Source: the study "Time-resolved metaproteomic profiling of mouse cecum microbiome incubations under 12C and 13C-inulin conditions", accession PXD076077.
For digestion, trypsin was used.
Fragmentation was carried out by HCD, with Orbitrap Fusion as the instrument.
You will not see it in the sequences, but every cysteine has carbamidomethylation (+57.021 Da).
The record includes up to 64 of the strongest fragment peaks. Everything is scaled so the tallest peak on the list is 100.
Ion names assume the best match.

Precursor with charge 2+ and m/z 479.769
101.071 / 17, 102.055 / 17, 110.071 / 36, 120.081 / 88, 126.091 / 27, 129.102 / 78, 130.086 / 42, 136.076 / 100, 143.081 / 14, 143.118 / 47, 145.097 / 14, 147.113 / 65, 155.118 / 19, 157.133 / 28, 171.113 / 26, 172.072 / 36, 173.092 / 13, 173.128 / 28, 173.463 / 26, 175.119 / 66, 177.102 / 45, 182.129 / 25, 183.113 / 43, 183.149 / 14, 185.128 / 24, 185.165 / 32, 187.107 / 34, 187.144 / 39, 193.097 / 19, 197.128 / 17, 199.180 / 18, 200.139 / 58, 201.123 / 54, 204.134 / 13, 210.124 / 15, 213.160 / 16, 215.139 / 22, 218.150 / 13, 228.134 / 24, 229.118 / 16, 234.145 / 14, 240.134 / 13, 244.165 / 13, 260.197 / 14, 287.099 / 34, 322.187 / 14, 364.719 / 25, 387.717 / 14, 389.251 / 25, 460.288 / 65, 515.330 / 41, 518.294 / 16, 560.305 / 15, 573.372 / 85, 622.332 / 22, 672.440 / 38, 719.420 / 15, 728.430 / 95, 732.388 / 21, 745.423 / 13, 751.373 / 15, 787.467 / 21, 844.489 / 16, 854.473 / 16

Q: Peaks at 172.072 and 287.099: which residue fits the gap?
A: Taking the difference yields 115.027, in agreement with aspartate (D), residue mass 115.027.

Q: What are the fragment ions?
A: 175.119 (y1); 389.251 (y3); 460.288 (y4); 573.372 (y5); 672.440 (y6); 787.467 (y7); 844.489 (y8); 172.072 (b2); 287.099 (b3)

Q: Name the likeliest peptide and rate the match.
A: NGDVLALTR [near certain]

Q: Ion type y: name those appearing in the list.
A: y1, y3, y4, y5, y6, y7 and y8.

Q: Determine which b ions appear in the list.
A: b2 and b3.

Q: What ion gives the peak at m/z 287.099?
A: For m/z 287.099, the assignment is b3: the first 3 residues (NGD), charge 1+.